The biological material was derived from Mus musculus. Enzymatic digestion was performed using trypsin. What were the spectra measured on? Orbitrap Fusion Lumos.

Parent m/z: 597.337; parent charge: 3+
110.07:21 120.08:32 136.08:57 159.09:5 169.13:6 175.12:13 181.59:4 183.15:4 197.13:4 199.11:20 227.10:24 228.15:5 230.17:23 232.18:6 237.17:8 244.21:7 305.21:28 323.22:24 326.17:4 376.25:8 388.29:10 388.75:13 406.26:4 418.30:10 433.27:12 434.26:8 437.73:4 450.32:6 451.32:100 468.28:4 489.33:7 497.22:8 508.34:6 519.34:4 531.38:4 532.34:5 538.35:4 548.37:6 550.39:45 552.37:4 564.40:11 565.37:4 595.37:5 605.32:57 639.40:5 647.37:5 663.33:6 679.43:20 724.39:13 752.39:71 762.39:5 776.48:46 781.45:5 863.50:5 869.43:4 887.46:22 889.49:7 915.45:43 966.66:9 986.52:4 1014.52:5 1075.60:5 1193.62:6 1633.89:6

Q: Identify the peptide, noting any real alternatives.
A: [TMTpro]-QGDFYVPEVK[TMTpro] (confidence 0.99)

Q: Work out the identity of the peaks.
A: 451.32 -> y1, 752.39 -> b4, 605.32 -> b3, 136.08 -> immonium Y, 776.48 -> y4, 550.39 -> y2, 915.45 -> b5, 120.08 -> immonium F, 305.21 -> intact tag, 227.10 -> internal PE, 887.46 -> a5, 199.11 -> internal PE-CO, 679.43 -> y3, 724.39 -> a4, 388.75 -> y4++, 433.27 -> b1, 169.13 -> internal VP-CO, 1014.52 -> b6, 197.13 -> internal VP, 326.17 -> internal VPE, 986.52 -> a6

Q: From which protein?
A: Testis-expressed protein 264 homolog (Tex264, E9Q137), residues 187 to 196.

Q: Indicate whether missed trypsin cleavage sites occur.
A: Count: 0.

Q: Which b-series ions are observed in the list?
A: b1, b3, b4, b5 and b6.

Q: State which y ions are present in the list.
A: y1, y2, y3 and y4.